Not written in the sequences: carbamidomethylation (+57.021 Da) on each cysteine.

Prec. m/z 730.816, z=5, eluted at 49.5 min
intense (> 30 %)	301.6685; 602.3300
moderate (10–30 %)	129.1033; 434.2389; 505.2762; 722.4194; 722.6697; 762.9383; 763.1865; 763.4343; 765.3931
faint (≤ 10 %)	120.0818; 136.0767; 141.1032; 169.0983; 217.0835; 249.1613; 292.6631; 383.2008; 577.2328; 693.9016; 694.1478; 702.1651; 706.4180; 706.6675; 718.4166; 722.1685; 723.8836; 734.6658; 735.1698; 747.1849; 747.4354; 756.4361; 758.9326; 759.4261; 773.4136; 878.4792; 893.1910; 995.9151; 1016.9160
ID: DEKGM[+15.9949]PVTARVVFVFGPDKKLKLSILYPATTGR (confidence 90%)
Calculated mass: 3649.0066 Da; Matched intensity: 62%; Taxon: Homo sapiens; Order taken from the database: D1-M5, P6-F13, F15-I25, T30-R33
Annotated peaks: 120.0818 -> imm. F, 136.0767 -> imm. Y, 141.1032 -> internal PA-CO, 169.0983 -> internal PA, 217.0835 -> a2, 292.6631 -> y6-H2O²⁺, 301.6685 -> y6²⁺, 383.2008 -> y7²⁺, 434.2389 -> y4, 505.2762 -> y5, 577.2328 -> b5, 602.3300 -> y6, 723.8836 -> b13²⁺, 765.3931 -> y7, 773.4136 -> b14²⁺, 878.4792 -> y8, 1016.9160 -> b27³⁺

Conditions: Sample from Homo sapiens. Peptides were generated by digestion with trypsin. Fragmentation method: HCD.